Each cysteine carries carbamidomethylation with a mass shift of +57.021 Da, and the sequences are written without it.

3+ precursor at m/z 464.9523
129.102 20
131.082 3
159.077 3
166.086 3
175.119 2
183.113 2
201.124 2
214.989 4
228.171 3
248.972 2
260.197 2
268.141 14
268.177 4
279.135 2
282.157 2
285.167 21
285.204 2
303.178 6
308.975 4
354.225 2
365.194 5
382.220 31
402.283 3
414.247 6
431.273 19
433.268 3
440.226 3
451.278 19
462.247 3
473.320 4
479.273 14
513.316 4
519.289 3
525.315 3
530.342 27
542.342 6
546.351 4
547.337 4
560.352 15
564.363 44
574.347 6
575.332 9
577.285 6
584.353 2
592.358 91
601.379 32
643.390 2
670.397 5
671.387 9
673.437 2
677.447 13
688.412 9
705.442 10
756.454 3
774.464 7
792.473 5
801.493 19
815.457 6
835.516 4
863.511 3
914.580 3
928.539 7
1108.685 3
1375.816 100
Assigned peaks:
y2 +RQ 303.178
y3 +K 431.273
y4 +V 530.342
y5 +A 601.379
y6 +S 688.412
y7 +I 801.493
y8 +L 914.580
y10 +PP 1108.685
b2 +QR 285.167
b3 +P 382.220
b4 +P 479.273
b5 +L 592.358
b6 +I 705.442
b7 +S 792.473
b8 +A 863.511
y3-NH3 414.247
y4-NH3 513.316
y5-NH3 584.353
y6-H2O 670.397
y6-NH3 671.387
b2-NH3 268.141
b3-NH3 365.194
b4-NH3 462.247
b5-H2O 574.347
b5-NH3 575.332
b7-H2O 774.464
a3 354.225
a4 451.278
a5 564.363
a6 677.447
a8 835.516
int SA-CO 131.082
int SA 159.077
int IS-H2O 183.113
int IS 201.124
int VK 228.171
int KR 285.204
Peptide call: QRPPLISAVKRQ
Confidence: 0.99
PTMs: none
Calculated mass: 1391.8361 Da
Species: Caenorhabditis elegans
Neutral mass: 1391.835 Da
Specificity: one end was not made by the enzyme
Order taken from the database: Q1-R2, R11-Q12

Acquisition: Sampled organism(s): Caenorhabditis elegans. Experimental condition: strain: syp-4::ha(ie29); gfp::cosa-1(meIs8); genotype: HA-tagged SYP-4, GFP-tagged COSA-1; material: meiotic nuclei from germline; time: young adult (48 hours after L1); medium: peptone-enriched nematode growth medium with E. coli OP50; treatment: bait: anti-HA antibody (SYP-4::HA); extract: anti-HA immunoprecipitation, in-gel digestion. The enzyme used for digestion was chymotrypsin.